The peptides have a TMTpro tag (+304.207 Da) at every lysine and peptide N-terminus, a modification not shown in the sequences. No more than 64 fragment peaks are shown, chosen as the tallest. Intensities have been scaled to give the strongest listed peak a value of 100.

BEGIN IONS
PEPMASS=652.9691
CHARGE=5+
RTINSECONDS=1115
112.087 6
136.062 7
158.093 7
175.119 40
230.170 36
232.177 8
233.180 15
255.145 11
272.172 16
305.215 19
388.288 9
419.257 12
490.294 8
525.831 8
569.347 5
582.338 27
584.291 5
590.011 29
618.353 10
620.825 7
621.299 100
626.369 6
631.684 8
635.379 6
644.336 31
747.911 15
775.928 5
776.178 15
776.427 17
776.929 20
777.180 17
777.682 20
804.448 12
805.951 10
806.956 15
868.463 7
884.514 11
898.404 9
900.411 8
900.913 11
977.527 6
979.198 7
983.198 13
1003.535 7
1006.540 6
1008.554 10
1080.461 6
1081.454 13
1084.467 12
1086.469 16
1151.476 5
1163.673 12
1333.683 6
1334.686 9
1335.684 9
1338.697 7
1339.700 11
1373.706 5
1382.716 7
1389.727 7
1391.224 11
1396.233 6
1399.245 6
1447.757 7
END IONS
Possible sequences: {"NAQKSNQNGKDSKPSSTPR": "99%"}
PTMs: only the fixed ones
Explained intensity: 32%
Bonds covered: 12 of 18
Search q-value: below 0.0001
From protein: Nucleophosmin (NPM1, P06748)
Taxon: Homo sapiens
Neutral mass: 3259.809 Da
Residues whose order the peaks leave open: Q7-N8, K10-D11, S12-K13, P14-T17
Annotated peaks: 112.087: immonium R-NH3 | 158.093: y1-NH3 | 175.119: y1 | 255.145: y2-NH3 | 272.172: y2 | 305.215: cleaved tag | 419.257: b1 | 490.294: b2 | 525.831: b4^2+ | 569.347: b5^2+ | 582.338: y8^2+ | 590.011: y11^3+ | 618.353: b3 | 626.369: b6^2+ | 644.336: y6 | 775.928: b9^2+ | 884.514: y11^2+ | 1163.673: y8

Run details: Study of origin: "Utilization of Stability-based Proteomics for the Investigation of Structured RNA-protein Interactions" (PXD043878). The material is from Homo sapiens. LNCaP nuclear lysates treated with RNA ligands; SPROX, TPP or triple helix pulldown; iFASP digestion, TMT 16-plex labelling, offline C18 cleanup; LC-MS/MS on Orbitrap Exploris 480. Sample conditions: strain: LNCaP; material: nuclear lysate. The protease here was trypsin. Instrument and fragmentation method: Orbitrap Exploris 480, HCD.